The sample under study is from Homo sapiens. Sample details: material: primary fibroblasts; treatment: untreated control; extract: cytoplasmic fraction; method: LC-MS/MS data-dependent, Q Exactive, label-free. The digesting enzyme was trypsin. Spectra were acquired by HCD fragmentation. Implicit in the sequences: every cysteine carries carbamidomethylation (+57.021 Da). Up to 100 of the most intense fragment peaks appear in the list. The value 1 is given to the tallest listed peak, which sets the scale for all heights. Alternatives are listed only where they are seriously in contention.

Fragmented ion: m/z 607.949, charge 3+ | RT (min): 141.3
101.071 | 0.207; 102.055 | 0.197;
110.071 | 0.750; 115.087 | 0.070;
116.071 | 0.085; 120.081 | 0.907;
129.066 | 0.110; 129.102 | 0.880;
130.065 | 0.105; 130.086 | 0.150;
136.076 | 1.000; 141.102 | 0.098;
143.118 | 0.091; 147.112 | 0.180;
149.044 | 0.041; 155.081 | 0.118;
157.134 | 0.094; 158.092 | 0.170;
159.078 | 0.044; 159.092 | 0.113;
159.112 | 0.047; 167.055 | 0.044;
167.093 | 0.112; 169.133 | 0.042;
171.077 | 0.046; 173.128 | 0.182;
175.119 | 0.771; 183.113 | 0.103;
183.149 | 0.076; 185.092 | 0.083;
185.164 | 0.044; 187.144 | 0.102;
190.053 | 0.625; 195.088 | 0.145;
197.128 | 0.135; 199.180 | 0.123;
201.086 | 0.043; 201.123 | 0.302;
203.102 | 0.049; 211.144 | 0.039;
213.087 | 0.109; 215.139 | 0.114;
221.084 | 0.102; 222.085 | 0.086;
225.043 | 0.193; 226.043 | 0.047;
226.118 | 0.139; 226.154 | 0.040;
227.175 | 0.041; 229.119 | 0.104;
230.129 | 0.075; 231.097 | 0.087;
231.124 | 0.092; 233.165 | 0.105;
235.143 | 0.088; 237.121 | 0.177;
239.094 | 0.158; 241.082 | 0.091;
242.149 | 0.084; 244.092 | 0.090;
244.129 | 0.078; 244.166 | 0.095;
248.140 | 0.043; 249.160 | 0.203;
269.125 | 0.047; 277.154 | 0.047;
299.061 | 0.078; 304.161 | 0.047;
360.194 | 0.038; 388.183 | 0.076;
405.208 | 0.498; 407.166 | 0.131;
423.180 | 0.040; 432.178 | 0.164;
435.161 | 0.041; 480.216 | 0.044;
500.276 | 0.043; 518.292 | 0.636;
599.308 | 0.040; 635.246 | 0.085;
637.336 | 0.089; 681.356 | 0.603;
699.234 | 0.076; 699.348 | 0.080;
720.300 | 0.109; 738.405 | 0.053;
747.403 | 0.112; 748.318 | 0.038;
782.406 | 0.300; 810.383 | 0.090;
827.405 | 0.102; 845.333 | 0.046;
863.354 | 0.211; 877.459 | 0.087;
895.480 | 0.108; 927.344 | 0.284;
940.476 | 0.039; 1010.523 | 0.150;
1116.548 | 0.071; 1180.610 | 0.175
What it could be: {"[+42.0106]-M[+15.9949]EEGHGLDLTYITER": 0.99}
Calculated monoisotopic mass: 1820.8251 Da | Share of listed intensity explained: 42% | From protein: Tensin-3 (TNS3, Q68CZ2) | Protein's organism: Homo sapiens | Neutral mass: 1820.825 Da
Fragment assignments: immonium E 102.06, immonium H 110.07, immonium Y 136.08, y1-17 158.09, y1 175.12, b1 190.05, y2 304.16, y3-17 388.18, y3 405.21, y4-18 500.28, y4 518.29, y5 681.36, b6 699.23, y6 782.41, b8-64 863.35, y7 895.48, b8 927.34, y8 1010.52, y10 1180.61